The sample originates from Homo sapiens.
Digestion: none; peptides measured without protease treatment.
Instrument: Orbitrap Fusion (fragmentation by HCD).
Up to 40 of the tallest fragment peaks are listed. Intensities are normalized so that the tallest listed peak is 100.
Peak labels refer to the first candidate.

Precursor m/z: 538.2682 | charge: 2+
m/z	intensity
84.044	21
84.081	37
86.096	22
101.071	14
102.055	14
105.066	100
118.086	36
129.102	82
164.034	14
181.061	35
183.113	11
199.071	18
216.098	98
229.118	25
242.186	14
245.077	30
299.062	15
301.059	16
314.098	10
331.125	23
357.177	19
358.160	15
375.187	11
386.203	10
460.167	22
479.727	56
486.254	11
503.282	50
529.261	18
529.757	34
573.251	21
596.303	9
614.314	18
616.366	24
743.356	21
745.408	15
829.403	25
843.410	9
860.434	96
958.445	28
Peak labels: 118.086 y1 +V, 375.187 y3 +QE, 503.282 y4 +K, 616.366 y5 +I, 745.408 y6 +E, 860.434 y7 +D, 216.098 b2 +SQ, 331.125 b3 +D, 460.167 b4 +E, 573.251 b5 +I, 829.403 b7 +KQ, 958.445 b8 +E, 479.727 b8(2+), 229.118 y2-18, 357.177 y3-18, 358.160 y3-17, 486.254 y4-17, 843.410 y7-17, 199.071 b2-17, 314.098 b3-17, 529.261 prec-18(2+), 529.757 prec-17(2+), 242.186 internal-IK, 245.077 internal-DE, 386.203 internal-KQE, 84.044 imm E-18, 84.081 imm K-17, 86.096 imm L/I, 101.071 imm Q, 102.055 imm E
Best candidate: SQDEIKQEV (99%)
Modifications: none
Elemental formula: C44H74N12O19
Monoisotopic mass: 1074.5193 Da
Precursor error: +2.3 ppm
Backbone bonds with an ion: 7 of 8
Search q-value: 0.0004
Neutral mass: 1074.522 Da
Order not shown by the fragments: S1-Q2